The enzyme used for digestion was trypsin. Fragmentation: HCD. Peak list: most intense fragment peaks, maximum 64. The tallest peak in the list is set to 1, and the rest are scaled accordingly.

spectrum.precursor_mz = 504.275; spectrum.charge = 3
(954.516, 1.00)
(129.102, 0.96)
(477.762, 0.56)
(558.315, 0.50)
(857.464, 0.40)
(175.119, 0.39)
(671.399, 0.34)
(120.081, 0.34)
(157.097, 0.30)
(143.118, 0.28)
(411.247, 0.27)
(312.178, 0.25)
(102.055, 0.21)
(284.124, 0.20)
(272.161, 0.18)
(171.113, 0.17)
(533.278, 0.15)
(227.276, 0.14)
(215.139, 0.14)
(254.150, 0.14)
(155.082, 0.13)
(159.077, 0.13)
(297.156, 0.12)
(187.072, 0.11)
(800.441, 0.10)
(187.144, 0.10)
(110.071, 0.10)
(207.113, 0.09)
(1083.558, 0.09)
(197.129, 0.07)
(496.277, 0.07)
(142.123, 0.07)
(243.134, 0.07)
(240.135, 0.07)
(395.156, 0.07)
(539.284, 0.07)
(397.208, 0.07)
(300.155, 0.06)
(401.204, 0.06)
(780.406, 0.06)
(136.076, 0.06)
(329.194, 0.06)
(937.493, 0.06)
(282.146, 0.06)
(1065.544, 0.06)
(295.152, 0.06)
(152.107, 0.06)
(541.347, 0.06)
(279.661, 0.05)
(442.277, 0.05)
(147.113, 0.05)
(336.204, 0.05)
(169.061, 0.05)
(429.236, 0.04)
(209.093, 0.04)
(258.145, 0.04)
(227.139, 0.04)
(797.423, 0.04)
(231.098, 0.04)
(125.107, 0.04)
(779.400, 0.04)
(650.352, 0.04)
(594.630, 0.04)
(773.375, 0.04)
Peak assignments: 175.119 -> y1 | 312.178 -> y2 | 411.247 -> y3 | 558.315 -> y4 | 279.661 -> y4++ | 671.399 -> y5 | 336.204 -> y5++ | 800.441 -> y6 | 857.464 -> y7 | 429.236 -> y7++ | 954.516 -> y8 | 477.762 -> y8++ | 1083.558 -> y9 | 157.097 -> b1 | 258.145 -> b2 | 295.152 -> y2-NH3 | 937.493 -> y8-NH3 | 1065.544 -> y9-H2O | 533.278 -> y9-H2O++ | 240.135 -> b2-H2O | 297.156 -> b3-H2O | 539.284 -> b5-H2O | 129.102 -> a1 | 143.118 -> internal GL-CO | 155.082 -> internal PG | 159.077 -> internal TG | 169.061 -> internal GE-H2O | 171.113 -> internal GL | 187.072 -> internal GE | 215.139 -> internal LE-CO | 243.134 -> internal LE | 254.150 -> internal TGL-H2O | 272.161 -> internal TGL | 282.146 -> internal GLE-H2O | 284.124 -> internal EPG | 300.155 -> internal GLE | 397.208 -> internal GLEP | 401.204 -> internal TGLE | 102.055 -> imm. E | 110.071 -> imm. H | 120.081 -> imm. F
Ranked matches:
1) [Carbamyl]-LTGLEPGELFVHR 0.80
Observed mass: 1509.803 Da